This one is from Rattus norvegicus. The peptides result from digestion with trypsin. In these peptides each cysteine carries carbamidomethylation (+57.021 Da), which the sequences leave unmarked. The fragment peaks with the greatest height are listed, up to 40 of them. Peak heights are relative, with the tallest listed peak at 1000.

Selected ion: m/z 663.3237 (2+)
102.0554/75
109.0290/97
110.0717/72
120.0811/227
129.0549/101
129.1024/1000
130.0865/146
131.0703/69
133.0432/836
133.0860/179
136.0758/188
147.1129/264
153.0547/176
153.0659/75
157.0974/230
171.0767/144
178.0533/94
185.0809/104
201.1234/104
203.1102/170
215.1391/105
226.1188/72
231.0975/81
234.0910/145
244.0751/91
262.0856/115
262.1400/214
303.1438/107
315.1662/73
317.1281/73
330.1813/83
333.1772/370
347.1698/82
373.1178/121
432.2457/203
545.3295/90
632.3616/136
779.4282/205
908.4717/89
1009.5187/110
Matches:
* GVCTEFSLVADK (confident)
Modifications: only the fixed ones; Mass error: -0.3 ppm; Matched intensity: 71%; Bond coverage: 10 of 11; Source protein: Alpha-2u globulin (Obp3, Q63213); Organism: Rattus norvegicus; Observed mass: 1324.633 Da; Termini: one end was not made by the enzyme; Order taken from the database: G1-V2
Fragment ions:
Imm-E: 102.06
Imm-F: 120.08
a_2: 129.10
y_1-NH3: 130.09
Imm-C(cam): 133.04
y_1: 147.11
b_2: 157.10
int. SL: 201.12
int. TE: 231.10
int. CT-CO: 234.09
int. CT-H2O: 244.08
int. CT: 262.09
y_2: 262.14
y_3-H2O: 315.17
b_3: 317.13
y_3: 333.18
y_4: 432.25
y_5: 545.33
y_6: 632.36
y_7: 779.43
y_8: 908.47
y_9: 1009.52